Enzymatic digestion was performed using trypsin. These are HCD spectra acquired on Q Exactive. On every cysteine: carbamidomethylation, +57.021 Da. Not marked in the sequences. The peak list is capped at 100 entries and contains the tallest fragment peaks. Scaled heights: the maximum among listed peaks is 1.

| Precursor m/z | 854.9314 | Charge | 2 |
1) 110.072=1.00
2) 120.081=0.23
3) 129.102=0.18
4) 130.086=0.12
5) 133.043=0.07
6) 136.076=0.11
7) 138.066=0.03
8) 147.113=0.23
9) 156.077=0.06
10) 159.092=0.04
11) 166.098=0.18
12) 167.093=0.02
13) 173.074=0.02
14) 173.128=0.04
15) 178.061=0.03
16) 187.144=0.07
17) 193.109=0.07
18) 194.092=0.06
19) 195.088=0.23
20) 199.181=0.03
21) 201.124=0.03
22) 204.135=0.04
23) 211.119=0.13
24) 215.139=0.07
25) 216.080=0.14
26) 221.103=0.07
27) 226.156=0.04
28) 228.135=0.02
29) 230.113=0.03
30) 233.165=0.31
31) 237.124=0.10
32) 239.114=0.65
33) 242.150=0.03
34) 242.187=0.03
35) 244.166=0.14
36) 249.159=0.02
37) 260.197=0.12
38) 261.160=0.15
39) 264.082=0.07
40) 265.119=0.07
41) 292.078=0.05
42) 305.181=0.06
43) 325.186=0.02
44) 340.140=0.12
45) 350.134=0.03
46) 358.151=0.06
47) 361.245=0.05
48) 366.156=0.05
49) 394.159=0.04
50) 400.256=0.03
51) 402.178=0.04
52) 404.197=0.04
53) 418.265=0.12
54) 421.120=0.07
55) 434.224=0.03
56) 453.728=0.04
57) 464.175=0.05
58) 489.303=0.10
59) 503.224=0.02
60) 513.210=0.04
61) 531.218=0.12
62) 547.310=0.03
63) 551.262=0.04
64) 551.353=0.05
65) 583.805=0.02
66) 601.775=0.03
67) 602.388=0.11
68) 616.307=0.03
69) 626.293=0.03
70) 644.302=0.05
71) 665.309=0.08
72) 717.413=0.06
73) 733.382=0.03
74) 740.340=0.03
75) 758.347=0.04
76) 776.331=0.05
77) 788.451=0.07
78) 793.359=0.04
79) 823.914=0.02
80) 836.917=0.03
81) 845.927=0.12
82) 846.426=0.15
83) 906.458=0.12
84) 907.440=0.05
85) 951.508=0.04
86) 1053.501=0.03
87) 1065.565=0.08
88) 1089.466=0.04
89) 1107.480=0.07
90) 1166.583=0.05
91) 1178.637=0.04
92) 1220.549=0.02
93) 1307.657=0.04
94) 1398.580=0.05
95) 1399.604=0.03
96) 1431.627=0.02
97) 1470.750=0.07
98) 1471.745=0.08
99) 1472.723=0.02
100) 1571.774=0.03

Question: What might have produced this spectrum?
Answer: HTYEINYADLAGTLK
How sure: 99%
Runners-up: none close

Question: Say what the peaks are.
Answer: y1 +K (147.113); y2 +L (260.197); y3 +T (361.245); y4 +G (418.265); y5 +A (489.303); y6 +L (602.388); y7 +D (717.413); y8 +A (788.451); y9 +Y (951.508); y10 +N (1065.565); y11 +I (1178.637); y13 +YE (1470.750); b2 +HT (239.114); b3 +Y (402.178); b4 +E (531.218); b5 +I (644.302); b6 +N (758.347); b9 +YAD (1107.480); b10 +L (1220.549); y1-H2O (129.102); y1-NH3 (130.086); y2-H2O (242.187); y4-H2O (400.256); b2-H2O (221.103); b4-H2O (513.210); b5-H2O (626.293); b6-H2O (740.340); b9-H2O (1089.466); b10-H2O++ (601.775); a2 (211.119); a4 (503.224); a5 (616.307); p-H2O++ (845.927); p-NH3++ (846.426); int(TL-CO) (187.144); int(TL) (215.139); int(IN) (228.135); int(AGT) (230.113); int(TY-CO) (237.124); int(LAG) (242.150); int(TY) (265.119); int(YAD) (350.134); int(TYE) (394.159); int(NYAD) (464.175); imm. H (110.072); imm. Y (136.076); y13 iso1 (1471.745)

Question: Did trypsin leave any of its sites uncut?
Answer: Missed cleavages: none.

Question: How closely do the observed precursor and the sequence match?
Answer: The deviation from the calculated m/z of 854.9307 is +0.8 ppm.

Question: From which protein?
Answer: Apolipoprotein B-100 (apoba, A0A1S3SQ44), residues 1800 to 1814.

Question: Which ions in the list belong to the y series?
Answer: y1, y2, y3, y4, y5, y6, y7, y8, y9, y10, y11 and y13.